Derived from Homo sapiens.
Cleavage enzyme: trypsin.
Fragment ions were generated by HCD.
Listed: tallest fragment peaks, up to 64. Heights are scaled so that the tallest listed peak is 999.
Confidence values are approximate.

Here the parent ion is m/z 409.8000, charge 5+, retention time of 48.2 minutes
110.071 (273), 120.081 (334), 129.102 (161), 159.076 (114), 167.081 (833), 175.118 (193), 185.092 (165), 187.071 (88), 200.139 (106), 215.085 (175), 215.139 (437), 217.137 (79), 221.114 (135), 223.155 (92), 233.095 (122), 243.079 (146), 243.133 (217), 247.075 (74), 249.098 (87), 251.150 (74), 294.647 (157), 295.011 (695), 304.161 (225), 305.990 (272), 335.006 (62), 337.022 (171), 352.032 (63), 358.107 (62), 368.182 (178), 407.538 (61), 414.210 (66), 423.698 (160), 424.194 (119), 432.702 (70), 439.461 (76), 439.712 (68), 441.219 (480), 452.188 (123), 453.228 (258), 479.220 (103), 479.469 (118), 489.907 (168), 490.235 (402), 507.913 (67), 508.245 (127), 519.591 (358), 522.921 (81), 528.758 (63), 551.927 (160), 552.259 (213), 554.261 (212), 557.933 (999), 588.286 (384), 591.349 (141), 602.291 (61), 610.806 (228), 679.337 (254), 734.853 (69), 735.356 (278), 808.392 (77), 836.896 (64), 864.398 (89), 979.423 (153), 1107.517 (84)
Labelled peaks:
| m/z | ion |
|---|---|
| 110.071 | H immonium |
| 120.081 | F immonium |
| 159.076 | int(DA-CO) |
| 175.118 | y1 |
| 187.071 | int(DA) |
| 215.139 | a2 |
| 221.114 | y3^2 |
| 223.155 | int(HI-CO) |
| 243.133 | b2 |
| 247.075 | int(MD) |
| 251.150 | int(HI) |
| 294.647 | y4^2 |
| 304.161 | y2 |
| 368.182 | y5^2 |
| 407.538 | y9^3 |
| 423.698 | y6-H2O^2 |
| 424.194 | y3-NH3 |
| 432.702 | y6^2 |
| 441.219 | y3 |
| 452.188 | int(DAQH) |
| 453.228 | y10^3 |
| 519.591 | y12^3 |
| 554.261 | y8^2 |
| 557.933 | y13^3 |
| 588.286 | y4 |
| 602.291 | y9-NH3^2 |
| 610.806 | y9^2 |
| 679.337 | y10^2 |
| 734.853 | y11-NH3^2 |
| 735.356 | y5 |
| 864.398 | y6 |
| 979.423 | y7 |
| 1107.517 | y8 |
Leading candidate: LEMDAQHIKDEFFHER 90%
Calculated mass: 2043.9473 Da
Order taken from the database: L1-E2, A5-Q6